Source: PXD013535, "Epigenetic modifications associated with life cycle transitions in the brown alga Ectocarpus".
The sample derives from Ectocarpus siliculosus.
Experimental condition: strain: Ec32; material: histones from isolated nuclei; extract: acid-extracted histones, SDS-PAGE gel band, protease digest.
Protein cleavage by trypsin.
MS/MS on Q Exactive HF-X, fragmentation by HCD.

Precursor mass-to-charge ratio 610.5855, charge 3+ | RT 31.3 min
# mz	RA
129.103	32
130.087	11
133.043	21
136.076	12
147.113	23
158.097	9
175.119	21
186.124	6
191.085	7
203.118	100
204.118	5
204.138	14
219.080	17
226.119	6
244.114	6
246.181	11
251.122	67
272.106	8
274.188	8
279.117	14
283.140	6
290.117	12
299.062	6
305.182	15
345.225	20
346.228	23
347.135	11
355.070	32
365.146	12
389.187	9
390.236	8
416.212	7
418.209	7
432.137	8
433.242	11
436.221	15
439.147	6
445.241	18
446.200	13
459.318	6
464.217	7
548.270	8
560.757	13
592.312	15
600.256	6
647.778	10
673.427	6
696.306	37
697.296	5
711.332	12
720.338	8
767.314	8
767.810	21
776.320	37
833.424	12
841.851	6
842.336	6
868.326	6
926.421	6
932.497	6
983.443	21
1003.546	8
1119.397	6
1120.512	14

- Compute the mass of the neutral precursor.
  M = (m/z − 1.00728) × 3 = 1828.735 Da.

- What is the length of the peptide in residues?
  A total of 15 residues.

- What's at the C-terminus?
  Residue: lysine (K).

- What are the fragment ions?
    147.113 y1 +K
  204.138 y2 +G
  305.182 y3 +T
  433.242 y4 +Q
  548.270 y5 +D
  711.332 y6 +Y
  926.421 y8 +SQ
  983.443 y9 +G
  1120.512 y10 +H
  560.757 y10++
  647.778 y11++ +C[Propionamide]
  696.306 y12++ +P
  776.320 y13++ +C[Carbamidomethyl]
  841.851 y14++ +M
  279.117 b2 +FM
  439.147 b3 +C[Carbamidomethyl]
  842.336 b14++
  129.103 y1-H2O
  130.087 y1-NH3
  186.124 y2-H2O
  416.212 y4-NH3
  767.314 y13-H2O++
  767.810 y13-NH3++
  251.122 a2
  244.114 int(PC[Propionamide]-CO)
  272.106 int(PC[Propionamide])
  432.137 int(C[Carbamidomethyl]PC[Propionamide])
  133.043 immonium C(cam)
  136.076 immonium Y

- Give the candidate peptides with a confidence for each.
  1. FMC[Carbamidomethyl]PC[Propionamide]HGSQYDQTGK - 90%